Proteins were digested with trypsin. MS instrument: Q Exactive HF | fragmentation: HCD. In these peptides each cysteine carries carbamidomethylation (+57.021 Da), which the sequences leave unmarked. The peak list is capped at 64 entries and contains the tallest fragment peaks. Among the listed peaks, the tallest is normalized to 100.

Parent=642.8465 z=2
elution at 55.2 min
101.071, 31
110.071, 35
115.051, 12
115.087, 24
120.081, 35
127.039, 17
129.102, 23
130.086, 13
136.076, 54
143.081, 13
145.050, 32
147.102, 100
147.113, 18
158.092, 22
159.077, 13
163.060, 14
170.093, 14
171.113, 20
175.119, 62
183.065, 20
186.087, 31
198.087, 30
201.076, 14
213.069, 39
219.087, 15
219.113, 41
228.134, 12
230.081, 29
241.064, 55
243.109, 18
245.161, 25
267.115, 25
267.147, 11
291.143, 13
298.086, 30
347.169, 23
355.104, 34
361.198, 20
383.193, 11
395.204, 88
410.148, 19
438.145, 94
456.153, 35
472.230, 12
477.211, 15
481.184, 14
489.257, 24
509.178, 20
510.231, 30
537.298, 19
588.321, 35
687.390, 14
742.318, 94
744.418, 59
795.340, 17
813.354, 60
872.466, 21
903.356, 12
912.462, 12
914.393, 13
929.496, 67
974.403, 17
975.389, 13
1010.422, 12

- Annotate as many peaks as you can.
  175.12 -> y1 +R, 361.20 -> y2 +W, 489.26 -> y3 +Q, 588.32 -> y4 +V, 687.39 -> y5 +V, 744.42 -> y6 +G, 872.47 -> y7 +Q, 929.50 -> y8 +G, 171.11 -> b2 +LG, 228.13 -> b3 +G, 158.09 -> y1-NH3, 472.23 -> y3-NH3, 912.46 -> y8-NH3, 395.20 -> b5-H2O, 243.11 -> int(GGQ), 101.07 -> imm(Q)

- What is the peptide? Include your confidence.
  * LGGQGQGVVQWR - 99%

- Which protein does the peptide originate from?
  Calponin-homology (CH) domain-containing protein (CHLRE_17g704300v5, A0A2K3CP55), residues 2503 to 2514.